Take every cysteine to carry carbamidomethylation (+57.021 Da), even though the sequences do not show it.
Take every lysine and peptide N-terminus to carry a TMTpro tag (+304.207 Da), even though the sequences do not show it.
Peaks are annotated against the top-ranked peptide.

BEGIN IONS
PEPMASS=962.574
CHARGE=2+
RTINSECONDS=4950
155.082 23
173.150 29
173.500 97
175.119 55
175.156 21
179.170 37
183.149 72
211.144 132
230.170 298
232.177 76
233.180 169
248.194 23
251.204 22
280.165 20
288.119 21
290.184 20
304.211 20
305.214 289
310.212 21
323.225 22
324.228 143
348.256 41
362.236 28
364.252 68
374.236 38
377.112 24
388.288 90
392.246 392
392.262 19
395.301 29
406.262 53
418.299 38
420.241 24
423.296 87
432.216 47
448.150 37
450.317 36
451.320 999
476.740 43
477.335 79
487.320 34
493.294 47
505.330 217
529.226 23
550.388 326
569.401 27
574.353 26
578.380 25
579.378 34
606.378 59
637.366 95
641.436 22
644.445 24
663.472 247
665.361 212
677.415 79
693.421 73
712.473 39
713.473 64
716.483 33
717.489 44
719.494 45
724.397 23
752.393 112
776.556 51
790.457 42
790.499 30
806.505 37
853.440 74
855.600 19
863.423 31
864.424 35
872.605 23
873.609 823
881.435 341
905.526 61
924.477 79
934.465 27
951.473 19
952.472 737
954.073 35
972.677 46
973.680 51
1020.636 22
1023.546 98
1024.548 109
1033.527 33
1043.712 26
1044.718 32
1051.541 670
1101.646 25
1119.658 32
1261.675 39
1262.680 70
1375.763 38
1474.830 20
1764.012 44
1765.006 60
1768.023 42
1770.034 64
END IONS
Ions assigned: 183.149 = PL-CO internal | 211.144 = PL internal | 288.119 = SEA internal | 305.214 = tag ion | 310.212 = VPL internal | 324.228 = PLL internal | 364.252 = a1 | 377.112 = CSE internal | 392.246 = b1 | 423.296 = VPLL internal | 448.150 = CSEA internal | 451.320 = y1 | 477.335 = a2 | 487.320 = b2-H2O | 505.330 = b2 | 550.388 = y2 | 637.366 = a3 | 663.472 = y3 | 665.361 = b3 | 724.397 = a4 | 752.393 = b4 | 776.556 = y4 | 853.440 = a5 | 863.423 = b5-H2O | 873.609 = y5 | 881.435 = b5 | 924.477 = a6 | 934.465 = b6-H2O | 952.472 = b6 | 972.677 = y6 | 973.680 = y6 13C | 1023.546 = a7 | 1024.548 = a7 13C | 1033.527 = b7-H2O | 1043.712 = y7 | 1044.718 = y7 13C | 1051.541 = b7 | 1261.675 = b9
Possible peptides:
  SLCSEAVPLLVK (0.99)
Modifications: only the fixed ones
Molecular formula: C74[13C]14H152N16[15N]4O24S
Theoretical neutral mass: 1923.1360 Da
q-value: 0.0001
Protein: Ran-binding protein 6 (Ranbp6, D4A634)
Position in protein: 950-961

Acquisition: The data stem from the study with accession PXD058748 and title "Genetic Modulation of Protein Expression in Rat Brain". This one is from Rattus norvegicus. Sample details: material: whole brain. Digestion of the proteins employed trypsin. Instrument: Orbitrap Fusion, HCD.